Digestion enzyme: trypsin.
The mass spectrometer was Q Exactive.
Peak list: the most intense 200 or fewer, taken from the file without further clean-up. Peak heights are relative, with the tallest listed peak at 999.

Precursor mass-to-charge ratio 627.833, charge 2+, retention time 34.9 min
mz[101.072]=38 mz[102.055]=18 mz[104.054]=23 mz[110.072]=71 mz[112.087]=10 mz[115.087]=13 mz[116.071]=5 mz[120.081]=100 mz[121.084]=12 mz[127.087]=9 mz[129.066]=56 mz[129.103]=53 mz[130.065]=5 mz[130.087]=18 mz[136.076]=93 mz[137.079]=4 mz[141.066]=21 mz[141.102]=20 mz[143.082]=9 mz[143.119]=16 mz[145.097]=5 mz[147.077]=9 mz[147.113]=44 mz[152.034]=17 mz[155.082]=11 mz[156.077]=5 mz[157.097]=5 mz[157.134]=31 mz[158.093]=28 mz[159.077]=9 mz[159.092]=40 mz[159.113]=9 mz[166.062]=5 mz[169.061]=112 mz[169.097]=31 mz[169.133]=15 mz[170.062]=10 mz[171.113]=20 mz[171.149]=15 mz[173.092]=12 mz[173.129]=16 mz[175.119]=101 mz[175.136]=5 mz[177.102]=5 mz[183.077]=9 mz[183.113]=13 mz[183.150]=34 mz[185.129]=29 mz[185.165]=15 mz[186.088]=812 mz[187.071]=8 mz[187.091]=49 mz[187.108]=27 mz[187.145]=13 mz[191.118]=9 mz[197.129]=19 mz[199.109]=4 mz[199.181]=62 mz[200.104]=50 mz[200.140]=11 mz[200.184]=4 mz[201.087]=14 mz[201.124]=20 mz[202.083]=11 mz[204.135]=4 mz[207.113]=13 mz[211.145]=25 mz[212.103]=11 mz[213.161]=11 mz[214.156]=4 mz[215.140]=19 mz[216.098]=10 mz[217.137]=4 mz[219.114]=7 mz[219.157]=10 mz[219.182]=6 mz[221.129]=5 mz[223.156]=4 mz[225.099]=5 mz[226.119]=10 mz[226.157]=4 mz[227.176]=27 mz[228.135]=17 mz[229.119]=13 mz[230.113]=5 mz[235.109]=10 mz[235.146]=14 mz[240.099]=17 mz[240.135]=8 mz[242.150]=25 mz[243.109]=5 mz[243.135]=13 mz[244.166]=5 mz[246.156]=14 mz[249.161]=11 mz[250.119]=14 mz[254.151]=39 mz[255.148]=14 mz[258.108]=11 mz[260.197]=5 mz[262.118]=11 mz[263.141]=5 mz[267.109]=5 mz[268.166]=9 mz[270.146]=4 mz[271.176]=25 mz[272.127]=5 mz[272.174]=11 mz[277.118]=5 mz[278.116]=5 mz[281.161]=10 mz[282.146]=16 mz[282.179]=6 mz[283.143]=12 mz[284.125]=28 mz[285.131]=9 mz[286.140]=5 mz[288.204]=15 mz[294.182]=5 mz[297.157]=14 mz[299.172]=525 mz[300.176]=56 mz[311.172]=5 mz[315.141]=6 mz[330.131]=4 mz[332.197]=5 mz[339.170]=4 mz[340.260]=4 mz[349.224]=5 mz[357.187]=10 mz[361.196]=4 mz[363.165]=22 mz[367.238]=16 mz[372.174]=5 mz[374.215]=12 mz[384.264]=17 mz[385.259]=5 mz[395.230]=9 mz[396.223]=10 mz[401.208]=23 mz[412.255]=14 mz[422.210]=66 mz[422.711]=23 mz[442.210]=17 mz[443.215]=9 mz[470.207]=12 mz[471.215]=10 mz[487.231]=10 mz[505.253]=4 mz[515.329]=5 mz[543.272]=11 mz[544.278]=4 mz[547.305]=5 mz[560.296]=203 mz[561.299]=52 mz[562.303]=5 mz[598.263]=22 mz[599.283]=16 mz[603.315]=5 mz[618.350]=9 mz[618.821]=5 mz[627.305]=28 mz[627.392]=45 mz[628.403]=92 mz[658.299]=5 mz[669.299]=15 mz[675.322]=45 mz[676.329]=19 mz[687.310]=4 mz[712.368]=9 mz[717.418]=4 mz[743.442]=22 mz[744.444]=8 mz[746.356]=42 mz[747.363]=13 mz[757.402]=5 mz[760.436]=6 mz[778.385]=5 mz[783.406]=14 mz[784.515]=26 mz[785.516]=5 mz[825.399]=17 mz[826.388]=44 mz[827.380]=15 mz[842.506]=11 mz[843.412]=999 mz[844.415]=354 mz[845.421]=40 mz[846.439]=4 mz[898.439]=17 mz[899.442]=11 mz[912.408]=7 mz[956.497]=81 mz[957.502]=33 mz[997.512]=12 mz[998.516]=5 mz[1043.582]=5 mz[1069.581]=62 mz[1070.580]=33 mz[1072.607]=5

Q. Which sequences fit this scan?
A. GQLIPADWQAR - 99%

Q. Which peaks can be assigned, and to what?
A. immonium Q = 101.072 | immonium R-NH3 = 112.087 | int(PA-CO) = 141.102 | a2 = 158.093 | int(AD-CO) = 159.077 | immonium W = 159.092 | b2-NH3 = 169.061 | int(PA) = 169.097 | y1 = 175.119 | int(IP-CO) = 183.150 | b2 = 186.088 | int(AD) = 187.071 | b2 13C = 187.091 | int(LI-CO) = 199.181 | int(QA) = 200.104 | int(LI-CO) 13C = 200.184 | int(IP) = 211.145 | int(QL-CO) = 214.156 | int(LI) = 227.176 | int(QL) = 242.150 | y2 = 246.156 | a3 = 271.176 | b3-H2O = 281.161 | b3-NH3 = 282.146 | int(IPA) = 282.179 | int(PAD) = 284.125 | int(PAD) 13C = 285.131 | b3 = 299.172 | b3 13C = 300.176 | y3-NH3 = 357.187 | y3 = 374.215 | a4 = 384.264 | b4-NH3 = 395.230 | b4 = 412.255 | y7^2 = 422.210 | y7^2 13C = 422.711 | int(PADW) = 470.207 | y4-NH3 = 543.272 | y4-NH3 13C = 544.278 | y4 = 560.296 | y4 13C = 561.299 | y4 13C2 = 562.303 | int(PADWQ) = 598.263 | y5-NH3 = 658.299 | int(PADWQA) = 669.299 | y5 = 675.322 | y5 13C = 676.329 | y6 = 746.356 | y6 13C = 747.363 | y7-H2O = 825.399 | y7-NH3 = 826.388 | y7 = 843.412 | y7 13C = 844.415 | y7 13C2 = 845.421 | y8 = 956.497 | y8 13C = 957.502 | y9 = 1069.581 | y9 13C = 1070.580